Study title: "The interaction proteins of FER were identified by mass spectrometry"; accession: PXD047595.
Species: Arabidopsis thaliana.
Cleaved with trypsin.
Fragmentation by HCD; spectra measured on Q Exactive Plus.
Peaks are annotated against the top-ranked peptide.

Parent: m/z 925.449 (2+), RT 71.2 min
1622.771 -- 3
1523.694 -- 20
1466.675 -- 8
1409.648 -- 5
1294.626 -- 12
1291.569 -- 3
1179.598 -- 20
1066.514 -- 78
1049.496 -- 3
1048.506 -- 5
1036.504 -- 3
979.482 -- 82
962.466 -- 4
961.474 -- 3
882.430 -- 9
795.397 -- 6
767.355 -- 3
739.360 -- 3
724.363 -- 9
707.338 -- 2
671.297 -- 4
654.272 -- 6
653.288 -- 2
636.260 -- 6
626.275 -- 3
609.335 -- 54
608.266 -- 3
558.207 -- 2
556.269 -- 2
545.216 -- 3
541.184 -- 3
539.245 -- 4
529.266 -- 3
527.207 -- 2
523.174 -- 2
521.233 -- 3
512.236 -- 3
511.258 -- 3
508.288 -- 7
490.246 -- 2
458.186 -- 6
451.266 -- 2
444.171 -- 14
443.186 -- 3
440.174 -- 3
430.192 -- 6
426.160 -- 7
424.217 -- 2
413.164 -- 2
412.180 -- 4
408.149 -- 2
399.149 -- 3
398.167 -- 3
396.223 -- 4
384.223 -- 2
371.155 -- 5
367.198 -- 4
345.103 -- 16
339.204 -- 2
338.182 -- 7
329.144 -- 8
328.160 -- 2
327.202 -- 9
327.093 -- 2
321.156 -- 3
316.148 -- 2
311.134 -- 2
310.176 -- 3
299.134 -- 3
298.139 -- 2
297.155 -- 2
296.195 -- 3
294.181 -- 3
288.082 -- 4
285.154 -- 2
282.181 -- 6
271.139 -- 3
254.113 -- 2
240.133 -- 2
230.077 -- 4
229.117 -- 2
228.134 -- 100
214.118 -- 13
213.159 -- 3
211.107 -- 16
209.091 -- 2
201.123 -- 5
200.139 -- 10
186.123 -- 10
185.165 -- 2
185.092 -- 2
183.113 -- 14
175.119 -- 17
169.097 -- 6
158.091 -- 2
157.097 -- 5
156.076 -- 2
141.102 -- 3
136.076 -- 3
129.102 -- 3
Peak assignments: 175.119 (y1+), 338.182 (y2+), 451.266 (y3+), 508.288 (y4+), 609.335 (y5+), 724.363 (y6+), 795.397 (y7+), 882.430 (y8+), 979.482 (y9+), 490.246 (y9++), 1066.514 (y10+), 1179.598 (y11+), 1294.626 (y12+), 1409.648 (y13+), 1466.675 (y14+), 1523.694 (y15+), 1622.771 (y16+), 228.134 (b2+), 327.202 (b3+), 384.223 (b4+), 556.269 (b6+), 671.297 (b7+), 158.091 (y1-NH3+), 321.156 (y2-NH3+), 707.338 (y6-NH3+), 961.474 (y9-H2O+), 1048.506 (y10-H2O+), 1049.496 (y10-NH3+), 211.107 (b2-NH3+), 310.176 (b3-NH3+), 367.198 (b4-NH3+), 424.217 (b5-NH3+), 539.245 (b6-NH3+), 653.288 (b7-H2O+), 654.272 (b7-NH3+), 767.355 (b8-NH3+), 200.139 (a2+), 129.102 (int(VG-CO)), 157.097 (int(VG)), 183.113 (int(IS-H2O)), 185.092 (int(SP)), 186.123 (int(NV-CO)), 201.123 (int(IS)), 214.118 (int(NV)), 229.117 (int(DI)), 230.077 (int(GGN(deam))), 271.139 (int(NVG)), 288.082 (int(GN(deam)D)), 298.139 (int(DIS-H2O)), 316.148 (int(DIS)), 328.160 (int(NVGG)), 329.144 (int(VGGN(deam))), 345.103 (int(GGN(deam)D)), 371.155 (int(PSAD)), 136.076 (Y immonium)
Proposed sequence: LNVGGN(deam)DISPSADTGLYR, 99%
Molecular formula: C78H124N22O30
Theoretical neutral mass: 1848.8854 Da
Matched intensity: 81%
Cleavages seen: 16 of 17
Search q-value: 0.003
Order not shown by the fragments: L1-N2